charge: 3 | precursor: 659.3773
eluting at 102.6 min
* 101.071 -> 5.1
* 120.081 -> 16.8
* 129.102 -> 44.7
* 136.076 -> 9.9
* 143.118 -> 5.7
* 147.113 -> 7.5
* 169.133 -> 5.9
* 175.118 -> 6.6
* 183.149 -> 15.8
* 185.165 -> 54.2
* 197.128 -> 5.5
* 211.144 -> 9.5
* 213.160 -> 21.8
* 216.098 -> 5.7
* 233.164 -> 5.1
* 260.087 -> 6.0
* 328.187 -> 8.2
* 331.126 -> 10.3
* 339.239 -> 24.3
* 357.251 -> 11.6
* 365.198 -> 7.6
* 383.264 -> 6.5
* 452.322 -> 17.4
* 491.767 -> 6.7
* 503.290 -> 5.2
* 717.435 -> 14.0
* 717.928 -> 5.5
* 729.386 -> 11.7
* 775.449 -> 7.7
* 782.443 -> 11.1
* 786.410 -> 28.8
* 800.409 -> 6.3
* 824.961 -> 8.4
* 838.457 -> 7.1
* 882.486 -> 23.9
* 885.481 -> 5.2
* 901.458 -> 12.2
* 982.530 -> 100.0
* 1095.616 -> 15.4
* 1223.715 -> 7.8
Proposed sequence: VLDSGAPIKIPVGPE(+57.02)TLGR
How sure: 45%
Could also be: another sequence or form (55%)
Precursor neutral mass: 1975.110 Da
Assigned peaks:
* 101.071 -> 5.1 "?"
* 120.081 -> 16.8 "?"
* 129.102 -> 44.7 "?"
* 136.076 -> 9.9 "?"
* 143.118 -> 5.7 "?"
* 147.113 -> 7.5 "?"
* 169.133 -> 5.9 "PV-CO internal"
* 175.118 -> 6.6 "y1+"
* 183.149 -> 15.8 "PI-CO internal"
* 185.165 -> 54.2 "a2+"
* 197.128 -> 5.5 "PV internal"
* 211.144 -> 9.5 "PI internal"
* 213.160 -> 21.8 "b2+"
* 216.098 -> 5.7 "SGA internal"
* 233.164 -> 5.1 "?"
* 260.087 -> 6.0 "DSG internal"
* 328.187 -> 8.2 "b3+"
* 331.126 -> 10.3 "DSGA internal"
* 339.239 -> 24.3 "PIK internal"
* 357.251 -> 11.6 "?"
* 365.198 -> 7.6 "y6++"
* 383.264 -> 6.5 "?"
* 452.322 -> 17.4 "PIKI internal"
* 491.767 -> 6.7 "y9++"
* 503.290 -> 5.2 "?"
* 717.435 -> 14.0 "y13++"
* 717.928 -> 5.5 "?"
* 729.386 -> 11.7 "y6+"
* 775.449 -> 7.7 "?"
* 782.443 -> 11.1 "?"
* 786.410 -> 28.8 "y7+"
* 800.409 -> 6.3 "?"
* 824.961 -> 8.4 "y16++"
* 838.457 -> 7.1 "?"
* 882.486 -> 23.9 "y17++"
* 885.481 -> 5.2 "y8+"
* 901.458 -> 12.2 "?"
* 982.530 -> 100.0 "y9+"
* 1095.616 -> 15.4 "y10+"
* 1223.715 -> 7.8 "y11+"

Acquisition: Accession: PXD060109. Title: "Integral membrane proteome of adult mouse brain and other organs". organism=Mus musculus. Experimental condition: genotype: wild type; material: bladder; extract: integral membrane fraction (carbonate-extracted); time: adult. The proteins were cleaved with trypsin.